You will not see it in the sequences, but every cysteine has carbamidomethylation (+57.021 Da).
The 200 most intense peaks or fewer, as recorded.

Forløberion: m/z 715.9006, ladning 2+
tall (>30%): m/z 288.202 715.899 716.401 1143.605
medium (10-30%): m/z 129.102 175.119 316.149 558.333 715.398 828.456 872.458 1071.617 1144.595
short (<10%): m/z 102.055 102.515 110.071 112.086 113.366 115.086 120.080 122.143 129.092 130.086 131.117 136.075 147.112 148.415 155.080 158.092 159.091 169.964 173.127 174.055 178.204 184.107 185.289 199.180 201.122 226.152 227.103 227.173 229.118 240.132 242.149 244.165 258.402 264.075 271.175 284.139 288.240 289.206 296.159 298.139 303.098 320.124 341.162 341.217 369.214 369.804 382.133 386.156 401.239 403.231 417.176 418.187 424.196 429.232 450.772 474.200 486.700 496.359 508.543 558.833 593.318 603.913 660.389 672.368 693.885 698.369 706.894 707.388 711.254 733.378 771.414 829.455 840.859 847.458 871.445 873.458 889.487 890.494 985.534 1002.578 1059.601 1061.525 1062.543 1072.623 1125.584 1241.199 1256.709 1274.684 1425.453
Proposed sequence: ISDLITGATRDLR
Probability: 99%
Mods: none
Monoisotopic mass: 1429.7889 Da
Precursor mass error: -1.6 ppm
Neutral mass: 1429.787 Da
Order not shown by the fragments: I1-S2, T6-A8
Ion assignments:
- immonium R-NH3, 112.09
- y1-NH3, 158.09
- a2, 173.13
- y1, 175.12
- int LI-CO, 199.18
- b2, 201.12
- int LI, 227.17
- int DL, 229.12
- y2-NH3, 271.18
- y2, 288.20
- y2 M+1, 289.21
- b3-H2O, 298.14
- b3, 316.15
- a4, 401.24
- y3, 403.23
- b4, 429.23
- y10++, 558.33
- y10++ M+1, 558.83
- y5, 660.39
- precursor-H2O++, 706.89
- precursor-NH3++, 707.39
- precursor++, 715.90
- precursor++ M+1, 716.40
- b8, 771.41
- b9, 872.46
- b9 M+1, 873.46
- y8, 889.49
- y8 M+1, 890.49
- y9-NH3, 985.53
- y9, 1002.58
- b11-H2O, 1125.58
- b11, 1143.61
- b12, 1256.71

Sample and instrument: The peptide ions were fragmented by HCD. The sample consists of synthetic peptides.